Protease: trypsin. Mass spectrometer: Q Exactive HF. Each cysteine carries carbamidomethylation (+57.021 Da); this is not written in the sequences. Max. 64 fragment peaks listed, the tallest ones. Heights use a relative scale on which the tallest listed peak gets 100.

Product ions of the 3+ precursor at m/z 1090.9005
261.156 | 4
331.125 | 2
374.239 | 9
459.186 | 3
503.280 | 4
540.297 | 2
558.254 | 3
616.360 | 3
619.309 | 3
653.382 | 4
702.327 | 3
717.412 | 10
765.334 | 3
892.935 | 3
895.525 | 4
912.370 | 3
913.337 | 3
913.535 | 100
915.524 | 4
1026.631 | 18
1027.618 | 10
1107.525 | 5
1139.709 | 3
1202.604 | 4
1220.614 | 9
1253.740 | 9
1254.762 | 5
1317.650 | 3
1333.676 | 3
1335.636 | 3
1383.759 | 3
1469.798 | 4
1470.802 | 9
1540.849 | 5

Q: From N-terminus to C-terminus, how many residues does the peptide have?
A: The peptide has 31 residues.

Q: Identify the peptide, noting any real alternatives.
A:
1. IAFTGETTTGQLIM(ox)SYASENLIPVTLELGGK 99%

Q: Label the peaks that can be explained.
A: {"261.156": "y3", "331.125": "SEN internal", "374.239": "y4", "503.280": "y5", "540.297": "PVTLE internal", "616.360": "y6", "619.309": "b6", "653.382": "PVTLEL internal", "717.412": "y7", "895.525": "y9-H2O", "913.535": "y9", "1026.631": "y10", "1107.525": "b11", "1139.709": "y11", "1202.604": "b12-H2O", "1220.614": "b12", "1253.740": "y12", "1333.676": "b13", "1469.798": "y14", "1540.849": "y15"}

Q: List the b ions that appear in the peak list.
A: b6, b11, b12 and b13.

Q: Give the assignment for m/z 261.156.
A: The signal at m/z 261.156 corresponds to y3, namely the last 3 residues (GGK), charge 1+.

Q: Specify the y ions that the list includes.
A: y3, y4, y5, y6, y7, y9, y10, y11, y12, y14 and y15.

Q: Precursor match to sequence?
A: Calculated m/z 1090.8986 implies an error of +1.7 ppm.